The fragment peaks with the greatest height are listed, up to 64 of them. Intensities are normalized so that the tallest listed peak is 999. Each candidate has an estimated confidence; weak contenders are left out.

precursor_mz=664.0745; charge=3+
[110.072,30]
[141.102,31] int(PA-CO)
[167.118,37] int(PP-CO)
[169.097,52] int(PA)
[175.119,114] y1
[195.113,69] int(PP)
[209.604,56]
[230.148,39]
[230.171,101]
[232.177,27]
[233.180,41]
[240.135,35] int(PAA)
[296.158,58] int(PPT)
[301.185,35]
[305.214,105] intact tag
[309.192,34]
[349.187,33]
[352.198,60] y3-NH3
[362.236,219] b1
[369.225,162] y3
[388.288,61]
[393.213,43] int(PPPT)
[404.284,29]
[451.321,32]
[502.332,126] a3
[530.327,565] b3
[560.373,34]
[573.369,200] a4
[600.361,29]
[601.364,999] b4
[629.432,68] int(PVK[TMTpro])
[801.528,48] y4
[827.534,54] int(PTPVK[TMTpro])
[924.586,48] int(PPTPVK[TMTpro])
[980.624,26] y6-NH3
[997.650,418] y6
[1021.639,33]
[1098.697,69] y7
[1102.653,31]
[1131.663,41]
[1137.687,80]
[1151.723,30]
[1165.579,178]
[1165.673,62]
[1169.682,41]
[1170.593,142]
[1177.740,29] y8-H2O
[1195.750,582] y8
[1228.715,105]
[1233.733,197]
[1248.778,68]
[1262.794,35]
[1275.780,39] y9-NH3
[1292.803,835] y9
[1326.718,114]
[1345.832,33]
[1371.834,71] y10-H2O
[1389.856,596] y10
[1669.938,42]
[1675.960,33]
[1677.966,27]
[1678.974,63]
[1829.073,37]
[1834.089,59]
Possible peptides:
  [TMTpro]-GPAAPPPTPVK[TMTpro]PPR [confident]
Mods: a TMTpro tag on the N-terminus and a TMTpro tag on K11
Matched intensity: 74%
Bond coverage: 10 of 13
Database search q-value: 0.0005
Species: Homo sapiens
Precursor neutral mass: 1989.202 Da
Residues whose order the peaks leave open: P2-A3, P9-V10

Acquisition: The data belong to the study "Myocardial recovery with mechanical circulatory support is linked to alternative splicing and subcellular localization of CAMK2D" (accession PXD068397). The sample was taken from Homo sapiens. For digestion, trypsin was used. Spectra were acquired on Q Exactive HF-X. Processing: isotope clusters collapsed and converted to charge 1; other peaks left as measured.